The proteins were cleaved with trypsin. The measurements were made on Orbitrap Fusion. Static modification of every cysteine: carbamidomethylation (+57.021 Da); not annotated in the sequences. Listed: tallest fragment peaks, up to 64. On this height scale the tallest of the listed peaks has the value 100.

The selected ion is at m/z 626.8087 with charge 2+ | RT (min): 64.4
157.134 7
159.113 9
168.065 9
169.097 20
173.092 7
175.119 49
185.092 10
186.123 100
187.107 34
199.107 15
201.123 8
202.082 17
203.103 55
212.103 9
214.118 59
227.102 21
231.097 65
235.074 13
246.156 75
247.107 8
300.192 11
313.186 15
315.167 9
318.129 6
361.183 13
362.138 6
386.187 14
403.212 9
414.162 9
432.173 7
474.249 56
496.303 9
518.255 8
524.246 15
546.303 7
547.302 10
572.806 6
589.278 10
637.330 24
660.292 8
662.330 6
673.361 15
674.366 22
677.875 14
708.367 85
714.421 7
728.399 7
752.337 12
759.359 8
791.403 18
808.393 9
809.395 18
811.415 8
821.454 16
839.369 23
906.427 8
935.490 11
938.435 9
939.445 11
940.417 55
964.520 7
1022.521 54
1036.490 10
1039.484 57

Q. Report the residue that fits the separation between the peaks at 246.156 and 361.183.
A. Measured gap 115.027 versus residue mass 115.027: a match to aspartate (D).

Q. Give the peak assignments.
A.
175.119: y1
203.103: a2
231.097: b2
246.156: y2
315.167: internal-SNI
318.129: b3
361.183: y3
414.162: b4-H2O
432.173: b4
524.246: y4
637.330: y5
708.367: y6
821.454: y7
935.490: y8
1022.521: y9

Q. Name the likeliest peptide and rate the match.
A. TESNIALYDAR
Estimated confidence: 0.99

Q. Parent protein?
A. Surface lipoprotein assembly modifier C-terminal domain-containing protein (SPO1271, Q5LTY9, Ruegeria pomeroyi), residues 445 to 455.

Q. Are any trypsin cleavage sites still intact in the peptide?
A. No site was missed.

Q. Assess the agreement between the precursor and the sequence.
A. Referenced to the computed m/z of 626.8120, the error is -5.3 ppm.

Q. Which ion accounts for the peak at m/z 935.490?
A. The peak at m/z 935.490 belongs to y8, i.e. the last 8 residues (NIALYDAR), charge 1+.